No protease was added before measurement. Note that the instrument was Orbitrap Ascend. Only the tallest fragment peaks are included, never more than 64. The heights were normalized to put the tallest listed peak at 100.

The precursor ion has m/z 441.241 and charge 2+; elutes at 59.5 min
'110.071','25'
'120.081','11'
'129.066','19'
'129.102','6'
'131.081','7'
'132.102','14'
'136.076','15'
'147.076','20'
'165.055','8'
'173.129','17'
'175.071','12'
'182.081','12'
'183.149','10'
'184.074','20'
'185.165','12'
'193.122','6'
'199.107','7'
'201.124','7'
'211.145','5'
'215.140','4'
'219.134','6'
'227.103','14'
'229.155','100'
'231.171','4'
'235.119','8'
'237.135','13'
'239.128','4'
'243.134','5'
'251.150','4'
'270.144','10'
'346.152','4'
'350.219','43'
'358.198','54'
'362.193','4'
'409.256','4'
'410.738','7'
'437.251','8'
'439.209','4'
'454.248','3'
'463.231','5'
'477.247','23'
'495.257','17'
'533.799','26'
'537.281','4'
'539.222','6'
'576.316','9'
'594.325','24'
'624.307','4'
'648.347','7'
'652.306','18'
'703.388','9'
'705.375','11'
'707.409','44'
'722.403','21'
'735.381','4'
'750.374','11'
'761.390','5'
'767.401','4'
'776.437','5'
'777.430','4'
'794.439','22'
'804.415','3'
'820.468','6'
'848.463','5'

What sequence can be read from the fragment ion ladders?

Neutral precursor mass: 880.467 Da, from m/z 441.241 at charge 2+.

y ladder, read from the C-terminal end, beginning with water plus a proton (19.018):
y1 132.102: +113.084 = L/I
y3 358.198: +226.096 = possibly E + P
y4 495.257: +137.059 = H
y5 594.325: +99.068 = V
y6 707.409: +113.084 = L/I
y7 794.439: +87.030 = S
Final y -> MH+: 87.04 = S

From the N-terminus, the b series, with one proton (1.007) as its origin:
b2 175.071: +174.064 = possibly A + C, or S + S
b? 750.374: +575.303 = a gap of unknown composition
The whole peptide (MH+ - H2O) lies 113.09 above the last b ion, matching L/I

Together the steps give SSLVH<226.096>L, with each open stretch written as its mass. Mass does not tell L from I, so L stands for either.

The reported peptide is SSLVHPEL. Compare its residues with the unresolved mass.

The gap of 226.096 is PE, calculated 226.095.
Calculated mass 880.465 Da; observed 880.467 Da.

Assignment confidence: high, 99%
Assignments:
- immonium H, 110.071
- y1, 132.102
- a2, 147.076
- b2, 175.071
- y4-H2O^2+, 239.128
- y2-H2O, 243.134
- b3-H2O, 270.144
- internal LVH, 350.219
- y3, 358.198
- internal SLVH, 437.251
- internal VHPE, 463.231
- y4-H2O, 477.247
- y4, 495.257
- y5-H2O, 576.316
- y5, 594.325
- y6, 707.409
- b7, 750.374
- y7-H2O, 776.437
- y7, 794.439